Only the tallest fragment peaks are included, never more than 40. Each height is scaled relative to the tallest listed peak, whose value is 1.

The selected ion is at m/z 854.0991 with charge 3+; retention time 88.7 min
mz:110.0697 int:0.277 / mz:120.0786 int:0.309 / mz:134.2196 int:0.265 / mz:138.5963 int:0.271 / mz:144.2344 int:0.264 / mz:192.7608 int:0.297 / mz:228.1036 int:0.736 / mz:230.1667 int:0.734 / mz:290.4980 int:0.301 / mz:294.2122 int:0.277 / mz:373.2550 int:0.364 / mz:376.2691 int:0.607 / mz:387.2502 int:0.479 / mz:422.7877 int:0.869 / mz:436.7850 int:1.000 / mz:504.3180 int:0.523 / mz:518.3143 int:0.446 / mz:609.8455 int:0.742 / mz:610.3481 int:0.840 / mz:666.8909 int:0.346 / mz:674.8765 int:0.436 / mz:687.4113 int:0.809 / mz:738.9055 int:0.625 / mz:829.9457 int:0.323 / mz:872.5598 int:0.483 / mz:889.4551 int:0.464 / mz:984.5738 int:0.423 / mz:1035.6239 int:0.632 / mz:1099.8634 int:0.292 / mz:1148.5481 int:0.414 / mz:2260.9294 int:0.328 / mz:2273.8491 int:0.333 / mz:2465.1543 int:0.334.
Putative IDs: {"(+229.16)-K(+229.16)WVYPSEQMFWNAM(+15.99)LR": "possible, 50%", "(+229.16)-K(+229.16)WVYPSEQM(+15.99)FWNAMLR": "possible, 40%"}
Observed mass: 2559.275 Da
Explained peaks, taking the likeliest candidate:
m/z 120.0786: F immonium
m/z 230.1667: whole tag
m/z 294.2122: b(1)²⁺
m/z 387.2502: b(2)²⁺
m/z 436.7850: b(3)²⁺
m/z 518.3143: b(4)²⁺
m/z 610.3481: b(6)²⁺
m/z 674.8765: b(7)²⁺
m/z 738.9055: b(8)²⁺
m/z 872.5598: b(3)
m/z 889.4551: y(7)-CH4SO
m/z 1035.6239: b(4)
m/z 1148.5481: y(9)-CH4SO

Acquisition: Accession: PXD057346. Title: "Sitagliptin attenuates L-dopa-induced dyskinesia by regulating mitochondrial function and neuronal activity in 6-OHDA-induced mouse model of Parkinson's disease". Sample organism: Mus musculus. Sample details: run type: fraction series; material: striatum; mixed conditions: vehicle + L-dopa and sitagliptin + L-dopa; fraction: fraction 07. Proteins were digested with trypsin. For these measurements the instrument was Orbitrap Exploris 240 and fragmentation was done by HCD.